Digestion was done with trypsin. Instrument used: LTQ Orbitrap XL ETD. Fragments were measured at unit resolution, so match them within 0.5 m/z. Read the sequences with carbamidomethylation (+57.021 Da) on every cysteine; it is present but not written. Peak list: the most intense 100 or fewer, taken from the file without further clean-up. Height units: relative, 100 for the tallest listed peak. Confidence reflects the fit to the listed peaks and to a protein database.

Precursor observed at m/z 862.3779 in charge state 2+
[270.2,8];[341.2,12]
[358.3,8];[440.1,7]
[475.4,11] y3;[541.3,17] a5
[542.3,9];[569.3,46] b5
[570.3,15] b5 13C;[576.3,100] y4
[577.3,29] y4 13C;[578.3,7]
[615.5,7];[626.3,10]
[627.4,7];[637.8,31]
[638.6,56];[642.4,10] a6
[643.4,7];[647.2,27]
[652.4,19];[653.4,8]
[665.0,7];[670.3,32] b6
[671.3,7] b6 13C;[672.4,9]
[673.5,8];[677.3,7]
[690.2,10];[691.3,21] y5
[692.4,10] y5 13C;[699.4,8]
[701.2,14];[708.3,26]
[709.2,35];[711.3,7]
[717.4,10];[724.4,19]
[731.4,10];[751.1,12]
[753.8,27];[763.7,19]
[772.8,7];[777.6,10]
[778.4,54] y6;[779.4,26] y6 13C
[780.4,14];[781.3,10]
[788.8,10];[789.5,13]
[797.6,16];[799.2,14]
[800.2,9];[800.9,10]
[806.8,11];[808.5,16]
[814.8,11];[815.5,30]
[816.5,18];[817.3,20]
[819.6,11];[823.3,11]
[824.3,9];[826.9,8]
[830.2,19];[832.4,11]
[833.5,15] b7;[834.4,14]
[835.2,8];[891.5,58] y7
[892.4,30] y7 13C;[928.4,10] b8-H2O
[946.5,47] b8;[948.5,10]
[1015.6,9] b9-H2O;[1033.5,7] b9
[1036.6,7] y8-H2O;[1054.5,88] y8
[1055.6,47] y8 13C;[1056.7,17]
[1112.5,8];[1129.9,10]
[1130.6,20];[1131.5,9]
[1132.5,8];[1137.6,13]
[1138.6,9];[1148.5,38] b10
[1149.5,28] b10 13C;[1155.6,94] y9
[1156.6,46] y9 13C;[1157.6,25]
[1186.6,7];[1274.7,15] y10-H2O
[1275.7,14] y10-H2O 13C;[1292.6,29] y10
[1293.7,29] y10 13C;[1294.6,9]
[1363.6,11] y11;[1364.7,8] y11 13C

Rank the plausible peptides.
(+42.01)-SACAHTYLSDTWNR
Confidence: very strong, 99%

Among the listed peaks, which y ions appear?
y3, y4, y5, y6, y7, y8, y9, y10 and y11.

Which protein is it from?
Gim5A protein (TCDM_00118, V5BTC6), residues 2 to 15.